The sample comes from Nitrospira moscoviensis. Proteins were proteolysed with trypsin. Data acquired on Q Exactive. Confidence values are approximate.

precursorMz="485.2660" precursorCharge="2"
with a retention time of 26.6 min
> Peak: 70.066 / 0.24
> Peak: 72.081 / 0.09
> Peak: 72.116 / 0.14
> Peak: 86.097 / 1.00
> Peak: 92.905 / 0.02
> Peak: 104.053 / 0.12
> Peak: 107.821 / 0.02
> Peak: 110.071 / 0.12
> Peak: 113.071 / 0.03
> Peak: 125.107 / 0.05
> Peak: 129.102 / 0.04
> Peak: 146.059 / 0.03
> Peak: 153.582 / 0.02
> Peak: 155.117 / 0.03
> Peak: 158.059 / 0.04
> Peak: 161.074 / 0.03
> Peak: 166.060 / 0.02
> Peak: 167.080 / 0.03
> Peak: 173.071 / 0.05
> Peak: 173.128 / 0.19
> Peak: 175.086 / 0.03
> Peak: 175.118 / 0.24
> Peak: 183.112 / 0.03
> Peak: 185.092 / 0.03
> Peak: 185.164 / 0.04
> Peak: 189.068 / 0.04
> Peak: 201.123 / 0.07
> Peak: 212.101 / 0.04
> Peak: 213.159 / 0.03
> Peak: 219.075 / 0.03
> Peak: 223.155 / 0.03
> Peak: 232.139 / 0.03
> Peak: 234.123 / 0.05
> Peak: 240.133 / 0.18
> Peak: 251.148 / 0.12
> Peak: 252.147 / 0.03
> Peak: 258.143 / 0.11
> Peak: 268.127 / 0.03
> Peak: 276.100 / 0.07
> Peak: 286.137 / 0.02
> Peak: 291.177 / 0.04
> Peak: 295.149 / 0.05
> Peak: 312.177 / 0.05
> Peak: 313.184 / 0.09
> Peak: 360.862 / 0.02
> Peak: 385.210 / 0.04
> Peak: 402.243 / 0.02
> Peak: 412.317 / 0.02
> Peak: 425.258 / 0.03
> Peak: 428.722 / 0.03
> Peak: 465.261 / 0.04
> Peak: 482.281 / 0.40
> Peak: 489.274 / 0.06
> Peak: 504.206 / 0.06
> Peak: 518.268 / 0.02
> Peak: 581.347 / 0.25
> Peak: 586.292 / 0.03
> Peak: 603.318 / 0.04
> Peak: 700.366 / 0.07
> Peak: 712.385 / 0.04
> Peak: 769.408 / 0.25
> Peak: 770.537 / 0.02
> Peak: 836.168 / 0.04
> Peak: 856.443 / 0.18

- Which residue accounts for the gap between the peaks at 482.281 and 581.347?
  Subtraction gives 99.066, which matches the residue mass of valine (V) (99.068).

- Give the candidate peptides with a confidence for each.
  LSGMVGLHR 0.99

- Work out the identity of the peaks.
  immonium V 72.081
immonium L/I 86.097
immonium M 104.053
immonium H 110.071
internal-GM-CO 161.074
a2 173.128
y1 175.118
b2-H2O 183.112
internal-GM 189.068
b2 201.123
internal-LH-CO 223.155
b3-H2O 240.133
internal-LH 251.148
b3 258.143
internal-SGM 276.100
y5 2+ 291.177
y2-NH3 295.149
y2 312.177
y7 2+ 385.210
y3 425.258
y8 2+ 428.722
y4-NH3 465.261
y4 482.281
y5 581.347
y6 712.385
y7 769.408
y8 856.443

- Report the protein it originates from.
  2-aminoethylphosphonate--pyruvate transaminase (phnW, A0A0K2G858), residues 93 to 101.

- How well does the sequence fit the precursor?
  Calc. m/z 485.2686, error -5.3 ppm.